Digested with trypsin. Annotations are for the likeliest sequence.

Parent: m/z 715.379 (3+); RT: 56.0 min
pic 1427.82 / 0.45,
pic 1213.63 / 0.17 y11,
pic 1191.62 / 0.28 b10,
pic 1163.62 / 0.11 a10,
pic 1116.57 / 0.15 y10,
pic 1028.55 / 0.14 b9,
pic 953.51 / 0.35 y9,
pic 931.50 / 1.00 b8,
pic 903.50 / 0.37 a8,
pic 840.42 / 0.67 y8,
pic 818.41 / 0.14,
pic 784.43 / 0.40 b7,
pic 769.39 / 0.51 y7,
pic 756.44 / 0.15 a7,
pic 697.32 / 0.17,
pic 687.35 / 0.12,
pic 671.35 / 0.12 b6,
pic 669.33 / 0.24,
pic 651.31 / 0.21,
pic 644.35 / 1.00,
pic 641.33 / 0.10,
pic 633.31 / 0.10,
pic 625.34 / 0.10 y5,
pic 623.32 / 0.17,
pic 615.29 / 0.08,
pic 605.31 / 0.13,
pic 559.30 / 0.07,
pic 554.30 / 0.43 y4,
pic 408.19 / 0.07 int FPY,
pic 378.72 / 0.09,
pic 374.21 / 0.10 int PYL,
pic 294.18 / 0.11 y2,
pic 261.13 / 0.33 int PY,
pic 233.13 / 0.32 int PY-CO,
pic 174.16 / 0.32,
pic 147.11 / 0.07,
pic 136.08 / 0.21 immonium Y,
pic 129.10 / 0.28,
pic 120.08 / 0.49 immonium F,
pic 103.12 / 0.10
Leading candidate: IGRQESLFPYLAGSAPYFK
Reliability: 99%
Chemical formula: C102H150N24O27
Bond coverage: 10 of 18
Stretches of unproven order: I1-S6, G13-S14, P16-Y17, F18-K19